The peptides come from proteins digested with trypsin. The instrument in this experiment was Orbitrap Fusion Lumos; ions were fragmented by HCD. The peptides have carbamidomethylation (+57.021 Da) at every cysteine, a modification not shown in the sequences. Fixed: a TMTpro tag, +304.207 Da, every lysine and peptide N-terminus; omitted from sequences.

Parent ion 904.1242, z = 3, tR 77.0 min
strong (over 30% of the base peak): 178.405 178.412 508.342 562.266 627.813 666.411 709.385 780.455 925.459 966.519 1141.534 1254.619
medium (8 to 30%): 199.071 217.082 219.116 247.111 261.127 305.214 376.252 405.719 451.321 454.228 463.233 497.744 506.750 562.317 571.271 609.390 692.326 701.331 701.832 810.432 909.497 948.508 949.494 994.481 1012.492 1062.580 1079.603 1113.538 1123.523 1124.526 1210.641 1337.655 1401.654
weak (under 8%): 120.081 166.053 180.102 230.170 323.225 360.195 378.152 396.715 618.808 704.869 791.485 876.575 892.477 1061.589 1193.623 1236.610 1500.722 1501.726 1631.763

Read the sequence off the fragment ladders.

The precursor is at m/z 904.1242, its charge is 3+, and its neutral mass is 2709.351 Da.

From a start of water plus a proton (19.018), the y ions read from the C-terminal end:
y1 451.321: +432.303 = K(+304.21)
y2 508.342: +57.021 = G
y3 609.390: +101.048 = T
y4 666.411: +57.021 = G
y5 780.455: +114.044 = N
y6 909.497: +129.042 = E
y7 966.519: +57.022 = G
y8 1079.603: +113.084 = L/I
y9 1210.641: +131.038 = M
Step from the last y ion to MH+: 1499.72 = a stretch of undetermined residues

The b series is read from the N-terminus and starts from a proton (1.007):
b1 376.252: +375.245 = A with the terminal +304.21
b 562.317: +186.065 = perhaps W, or A + D, or E + G (order unknown)
b 709.385: +147.068 = F
b 810.432: +101.047 = T
b 925.459: +115.027 = D
b 1012.492: +87.033 = S
b 1141.534: +129.042 = E
b 1254.619: +113.085 = L/I
b 1401.654: +147.035 = M(+15.99)
b 1500.722: +99.068 = V
b 1631.763: +131.041 = M

Result: A[186.065 Da]FTDSELM[Oxidation]VMLGENGTGK, incomplete where a mass is shown. Read L as L or I.

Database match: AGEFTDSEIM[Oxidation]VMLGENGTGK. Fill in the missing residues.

Gap 186.065 -> GE (186.064)
Whole peptide: calculated 2709.349 Da, measured 2709.351.

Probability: 99%
Explained peaks:
120.081: immonium F
199.071: internal TD-H2O
217.082: internal TD
219.116: internal M[Oxidation]V-CO
247.111: internal M[Oxidation]V
261.127: internal IM[Oxidation]
305.214: cleaved tag
360.195: internal IM[Oxidation]V
376.252: b1
378.152: internal M[Oxidation]VM
451.321: y1
508.342: y2
562.317: b3
609.390: y3
666.411: y4
709.385: b4
780.455: y5
810.432: b5
892.477: y6-NH3
909.497: y6
925.459: b6
948.508: y7-H2O
949.494: y7-NH3
966.519: y7
994.481: b7-H2O
1012.492: b7
1061.589: y8-H2O
1062.580: y8-NH3
1079.603: y8
1113.538: a8
1123.523: b8-H2O
1124.526: b8-H2O isotope
1141.534: b8
1193.623: y9-NH3
1210.641: y9
1236.610: b9-H2O
1254.619: b9
1337.655: b10-CH4SO
1401.654: b10
1500.722: b11
1501.726: b11 isotope
1631.763: b12